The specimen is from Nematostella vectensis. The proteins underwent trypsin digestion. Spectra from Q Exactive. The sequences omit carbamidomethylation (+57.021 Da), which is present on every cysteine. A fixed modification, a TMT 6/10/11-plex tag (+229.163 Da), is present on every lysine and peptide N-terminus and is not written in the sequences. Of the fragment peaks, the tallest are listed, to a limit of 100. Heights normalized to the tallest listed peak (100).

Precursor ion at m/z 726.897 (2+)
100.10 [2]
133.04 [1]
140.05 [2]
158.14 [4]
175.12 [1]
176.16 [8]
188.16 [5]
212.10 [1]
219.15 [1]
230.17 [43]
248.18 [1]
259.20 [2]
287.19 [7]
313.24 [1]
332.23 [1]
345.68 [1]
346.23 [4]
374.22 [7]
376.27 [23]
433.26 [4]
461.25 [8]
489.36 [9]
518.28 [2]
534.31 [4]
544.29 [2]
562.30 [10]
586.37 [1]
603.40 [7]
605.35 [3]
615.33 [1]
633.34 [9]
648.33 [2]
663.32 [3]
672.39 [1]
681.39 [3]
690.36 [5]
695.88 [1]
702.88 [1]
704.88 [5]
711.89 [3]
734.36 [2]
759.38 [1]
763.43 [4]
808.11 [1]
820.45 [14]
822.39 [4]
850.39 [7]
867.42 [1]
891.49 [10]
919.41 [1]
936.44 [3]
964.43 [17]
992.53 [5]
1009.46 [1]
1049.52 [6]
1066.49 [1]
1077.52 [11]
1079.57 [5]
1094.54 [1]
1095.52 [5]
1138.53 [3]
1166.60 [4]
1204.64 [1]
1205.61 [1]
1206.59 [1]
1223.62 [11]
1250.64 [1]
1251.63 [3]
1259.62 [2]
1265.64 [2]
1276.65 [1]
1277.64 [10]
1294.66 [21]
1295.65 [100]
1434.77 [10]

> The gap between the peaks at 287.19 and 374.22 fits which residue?
Difference 87.03, in line with serine (S) (residue mass 87.03).

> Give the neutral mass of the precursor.
The calculation (m/z − 1.00728) × 2 returns 1451.779 Da.

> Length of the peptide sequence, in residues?
A total of 10 residues.

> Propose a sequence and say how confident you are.
GSSTAGCNLK (99%)

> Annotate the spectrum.
133.04 imm(C(cam))
230.17 whole tag
259.20 a1
287.19 b1
346.23 a2
374.22 b2
376.27 y1
433.26 a3
461.25 b3
489.36 y2
534.31 a4
544.29 b4-H2O
562.30 b4
586.37 y3-NH3
603.40 y3
605.35 a5
615.33 b5-H2O
633.34 b5
690.36 b6
763.43 y4
820.45 y5
822.39 a7
850.39 b7
891.49 y6
936.44 a8
964.43 b8
992.53 y7
1049.52 a9
1077.52 b9
1079.57 y8
1166.60 y9

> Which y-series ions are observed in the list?
y1, y2, y3, y4, y5, y6, y7, y8 and y9.

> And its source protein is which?
Geranylgeranyl transferase type-1 subunit beta (NEMVEDRAFT_v1g175257, A7SXB0), residues 98 to 107.